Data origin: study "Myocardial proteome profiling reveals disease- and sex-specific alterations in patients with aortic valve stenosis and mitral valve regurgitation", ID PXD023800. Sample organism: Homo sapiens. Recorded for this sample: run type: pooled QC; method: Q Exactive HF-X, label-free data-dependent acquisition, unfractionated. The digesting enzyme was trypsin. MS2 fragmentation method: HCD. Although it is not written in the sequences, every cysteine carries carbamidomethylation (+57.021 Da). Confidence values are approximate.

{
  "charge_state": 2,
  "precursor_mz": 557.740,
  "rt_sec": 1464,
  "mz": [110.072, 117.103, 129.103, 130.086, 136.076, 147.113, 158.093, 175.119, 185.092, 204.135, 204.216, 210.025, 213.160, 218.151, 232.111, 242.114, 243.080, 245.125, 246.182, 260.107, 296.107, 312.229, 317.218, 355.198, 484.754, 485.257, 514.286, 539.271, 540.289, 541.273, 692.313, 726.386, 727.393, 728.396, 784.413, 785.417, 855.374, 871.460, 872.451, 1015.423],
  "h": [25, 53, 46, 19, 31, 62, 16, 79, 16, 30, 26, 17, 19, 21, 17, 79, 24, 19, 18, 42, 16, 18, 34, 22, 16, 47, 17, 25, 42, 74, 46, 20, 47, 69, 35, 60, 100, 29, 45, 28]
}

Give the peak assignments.
147.113 -> y1 +K | 218.151 -> y2 +A | 692.313 -> y6 | 855.374 -> y7 +Y | 260.107 -> b2 +VC | 129.103 -> y1-H2O | 130.086 -> y1-NH3 | 232.111 -> a2 | 136.076 -> Y immonium

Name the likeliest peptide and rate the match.
#1 VCYTEDEAK - high

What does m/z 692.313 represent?
It is y6 at m/z 692.313: the last 6 residues (TEDEAK), charge 1+.